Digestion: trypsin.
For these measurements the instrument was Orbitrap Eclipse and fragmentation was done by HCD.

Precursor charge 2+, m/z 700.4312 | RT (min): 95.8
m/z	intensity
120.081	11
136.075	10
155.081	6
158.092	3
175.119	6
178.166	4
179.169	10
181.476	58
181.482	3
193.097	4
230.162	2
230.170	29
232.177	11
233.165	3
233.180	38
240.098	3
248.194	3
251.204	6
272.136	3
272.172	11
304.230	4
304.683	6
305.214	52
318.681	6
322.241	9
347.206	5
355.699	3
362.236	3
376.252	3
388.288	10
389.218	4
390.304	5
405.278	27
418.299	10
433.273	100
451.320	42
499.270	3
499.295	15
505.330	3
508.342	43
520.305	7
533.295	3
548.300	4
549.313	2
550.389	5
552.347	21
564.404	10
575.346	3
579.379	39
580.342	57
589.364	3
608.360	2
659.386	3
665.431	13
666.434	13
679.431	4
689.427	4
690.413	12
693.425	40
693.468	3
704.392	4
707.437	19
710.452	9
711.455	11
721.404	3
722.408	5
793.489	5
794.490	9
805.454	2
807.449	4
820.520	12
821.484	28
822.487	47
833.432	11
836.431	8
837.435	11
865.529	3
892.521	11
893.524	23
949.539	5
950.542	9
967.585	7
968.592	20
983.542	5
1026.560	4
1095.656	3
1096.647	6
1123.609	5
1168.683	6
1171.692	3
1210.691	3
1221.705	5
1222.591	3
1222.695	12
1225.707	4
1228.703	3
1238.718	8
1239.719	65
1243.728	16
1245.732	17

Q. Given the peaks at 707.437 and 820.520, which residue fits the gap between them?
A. The peaks are 113.083 apart, matching leucine or isoleucine (L/I) with residue mass 113.084.

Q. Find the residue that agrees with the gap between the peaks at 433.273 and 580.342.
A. Measured gap 147.069 versus residue mass 147.068: a match to phenylalanine (F).

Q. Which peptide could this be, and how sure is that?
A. (tmtpro)-QFLQAGK(tmtpro) (prob. 99%)

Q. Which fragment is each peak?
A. 120.081 = Imm-F, 305.214 = whole tag, 389.218 = internal FLQ, 405.278 = a1+, 433.273 = b1+, 451.320 = y1+, 508.342 = y2+, 552.347 = a2+, 579.379 = y3+, 580.342 = b2+, 665.431 = a3+, 689.427 = y4-H2O+, 690.413 = y4-NH3+, 693.425 = b3+, 707.437 = y4+, 793.489 = a4+, 820.520 = y5+, 821.484 = b4+, 892.521 = b5+, 949.539 = b6+, 967.585 = y6+

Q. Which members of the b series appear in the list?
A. b1, b2, b3, b4, b5 and b6.

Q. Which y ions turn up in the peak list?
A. y1, y2, y3, y4, y5 and y6.

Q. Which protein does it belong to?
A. Biliverdin reductase A (Blvra, Q9CY64, Mus musculus), residues 85 to 91.

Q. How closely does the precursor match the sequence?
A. The theoretical value, m/z 700.4313, yields a relative error of -0.1 ppm.